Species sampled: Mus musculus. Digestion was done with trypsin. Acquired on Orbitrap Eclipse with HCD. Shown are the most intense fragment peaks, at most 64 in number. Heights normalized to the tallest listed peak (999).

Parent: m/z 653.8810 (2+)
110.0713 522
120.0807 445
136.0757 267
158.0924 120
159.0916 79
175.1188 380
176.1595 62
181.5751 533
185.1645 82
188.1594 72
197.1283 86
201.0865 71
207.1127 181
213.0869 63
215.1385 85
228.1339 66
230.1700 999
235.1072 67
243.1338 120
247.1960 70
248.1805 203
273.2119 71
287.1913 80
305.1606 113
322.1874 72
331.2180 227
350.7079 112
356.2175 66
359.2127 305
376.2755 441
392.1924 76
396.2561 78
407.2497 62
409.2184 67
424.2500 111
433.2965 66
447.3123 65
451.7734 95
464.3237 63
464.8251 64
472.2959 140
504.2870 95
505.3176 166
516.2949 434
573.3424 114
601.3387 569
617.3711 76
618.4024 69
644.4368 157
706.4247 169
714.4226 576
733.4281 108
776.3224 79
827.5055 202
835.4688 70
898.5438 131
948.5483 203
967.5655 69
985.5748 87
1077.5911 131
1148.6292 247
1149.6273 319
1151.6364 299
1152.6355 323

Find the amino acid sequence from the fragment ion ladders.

The precursor m/z of 653.8810 at charge 2+ translates to a neutral mass of 1305.747 Da.

From the C-terminus, the y series, with water plus one proton (19.018) as its origin:
y1 175.1188: +156.1010 = R
y2 322.1874: +147.0686 = F
y3 409.2184: +87.0310 = S
y(n) 706.4247: +297.2063 = an unresolved gap
y(n) 835.4688: +129.0441 = E
y(n) 948.5483: +113.0795 = L/I
Final y -> MH+: 358.21 = E with the terminal +229.16

b-ion ladder, read starting at the N-terminus, from a single proton (1.007):
b1 359.2127: +358.2054 = E with the terminal +229.16
b2 472.2959: +113.0832 = L/I
b3 601.3387: +129.0428 = E
b4 714.4226: +113.0839 = L/I
b5 827.5055: +113.0829 = L/I
b6 898.5438: +71.0383 = A
b7 985.5748: +87.0310 = S
What is left from the last b ion to MH+ less water: 303.17 = a gap (could be F + R, in either order)

Answer: the peptide is (tmt)-ELELLASFR, with calculated mass 1305.750 Da. Caveat: nothing in these steps tells L from I.

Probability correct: 99%
What each peak is:
175.1188,y1
322.1874,y2
409.2184,y3
706.4247,y6
835.4688,y7
948.5483,y8
359.2127,b1
472.2959,b2
601.3387,b3
714.4226,b4
827.5055,b5
898.5438,b6
985.5748,b7
158.0924,y1-NH3
305.1606,y2-NH3
392.1924,y3-NH3
967.5655,b7-H2O
331.2180,a1
573.3424,a3
356.2175,internal-LEL
120.0807,imm(F)
230.1700,tag ion